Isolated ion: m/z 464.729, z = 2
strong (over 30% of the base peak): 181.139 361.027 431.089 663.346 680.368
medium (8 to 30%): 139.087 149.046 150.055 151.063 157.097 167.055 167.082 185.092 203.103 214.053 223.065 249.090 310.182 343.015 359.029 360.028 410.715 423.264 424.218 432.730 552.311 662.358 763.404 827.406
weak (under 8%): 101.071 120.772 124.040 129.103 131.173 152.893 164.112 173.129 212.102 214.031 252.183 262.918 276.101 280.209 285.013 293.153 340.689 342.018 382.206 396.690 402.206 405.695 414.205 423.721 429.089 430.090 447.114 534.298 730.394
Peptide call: TM[+15.9949]QEIER[+6.0201] [high]
PTMs: oxidation on M2 and a heavy SILAC label on R7
Elemental formula: C30[13C]6H63N11O15S
Calculated mass: 927.4427 Da
Matched intensity: 40%
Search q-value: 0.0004
Source protein: Histone-lysine N-methyltransferase SETDB1 (SETDB1, Q15047)
Position in protein: 637-643
Protein's organism: Homo sapiens
Neutral mass: 927.443 Da
Labelled peaks: 680.368 y5, 663.346 y5-17, 181.139 y1, 552.311 y4, 423.264 y3, 249.090 b2, 185.092 b2-64, 662.358 y5-18, 432.730 parent-64^2, 310.182 y2, 763.404 y6-64, 827.406 y6, 405.695 y6-17^2, 382.206 y6-64^2, 534.298 y4-18, 101.071 immonium Q, 164.112 y1-17, 414.205 y6^2, 293.153 y2-17, 340.689 y5^2

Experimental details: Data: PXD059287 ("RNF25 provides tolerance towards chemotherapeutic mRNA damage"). Organism: Homo sapiens. Sample details: strain: HAP1; material: cells; dose: 5 µM; time: 4 hours; extract: diGly (ubiquitin remnant) peptide enrichment. Proteins were cut into peptides with trypsin. MS/MS on Q Exactive Plus, fragmentation by HCD.